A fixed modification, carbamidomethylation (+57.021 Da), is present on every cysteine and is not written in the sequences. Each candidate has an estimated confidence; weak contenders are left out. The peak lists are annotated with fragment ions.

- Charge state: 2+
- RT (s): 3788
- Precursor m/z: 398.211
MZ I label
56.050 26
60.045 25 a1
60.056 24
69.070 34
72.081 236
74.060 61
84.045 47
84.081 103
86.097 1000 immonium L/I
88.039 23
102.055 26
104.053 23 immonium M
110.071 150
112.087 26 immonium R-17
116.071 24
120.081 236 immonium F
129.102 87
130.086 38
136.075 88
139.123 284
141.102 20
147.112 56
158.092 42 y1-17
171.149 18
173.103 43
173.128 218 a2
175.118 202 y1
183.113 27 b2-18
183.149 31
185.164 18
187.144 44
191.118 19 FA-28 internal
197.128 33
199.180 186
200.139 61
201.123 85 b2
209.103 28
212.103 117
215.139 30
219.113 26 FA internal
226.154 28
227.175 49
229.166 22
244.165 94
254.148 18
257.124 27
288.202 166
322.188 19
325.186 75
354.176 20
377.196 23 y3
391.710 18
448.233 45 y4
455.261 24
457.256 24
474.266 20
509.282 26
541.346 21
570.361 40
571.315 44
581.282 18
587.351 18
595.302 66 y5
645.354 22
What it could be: {"SLFAMAR": "95%"}
Molecular formula: C35H58N10O9S
Calculated mass: 794.4109 Da
Bond coverage: 4 of 6
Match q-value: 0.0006
Source protein: vesicle-fusing ATPase (G4VPD0)
Residues whose order the peaks leave open: S1-L2, M5-A6

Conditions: Origin (species): Schistosoma mansoni. Conditions of this sample: material: male posterior third (back end); time: adult, 45 days after mouse infection; sex: male. The sample was digested using trypsin.